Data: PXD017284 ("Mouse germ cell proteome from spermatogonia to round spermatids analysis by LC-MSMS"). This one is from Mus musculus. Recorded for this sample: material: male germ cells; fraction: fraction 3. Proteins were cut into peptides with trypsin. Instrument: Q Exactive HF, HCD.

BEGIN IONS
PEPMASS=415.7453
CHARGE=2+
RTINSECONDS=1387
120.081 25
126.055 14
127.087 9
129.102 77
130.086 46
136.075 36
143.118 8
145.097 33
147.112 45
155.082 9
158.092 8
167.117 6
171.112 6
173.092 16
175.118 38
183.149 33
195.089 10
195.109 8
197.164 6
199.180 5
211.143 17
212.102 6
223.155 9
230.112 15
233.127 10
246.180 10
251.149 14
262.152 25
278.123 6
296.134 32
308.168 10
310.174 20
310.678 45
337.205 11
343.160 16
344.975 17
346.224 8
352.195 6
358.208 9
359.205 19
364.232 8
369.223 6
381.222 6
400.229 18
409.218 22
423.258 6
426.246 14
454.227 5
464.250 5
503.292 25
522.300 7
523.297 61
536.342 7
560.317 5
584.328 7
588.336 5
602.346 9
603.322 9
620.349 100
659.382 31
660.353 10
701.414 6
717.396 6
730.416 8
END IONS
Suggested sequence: IPPPGPPR, 0.60; alternatively LPPPGPPR, 0.35
Annotated peaks (first sequence):
m/z 620.35: y6
m/z 523.30: y5
m/z 310.68: y6^2+
m/z 175.12: y1
m/z 183.15: a2
m/z 262.15: y5^2+
m/z 409.22: y4-17
m/z 359.21: y7^2+
m/z 211.14: b2
m/z 426.25: y4
m/z 603.32: y6-17
m/z 158.09: y1-17
m/z 369.22: y3
m/z 352.20: y3-17
m/z 717.40: y7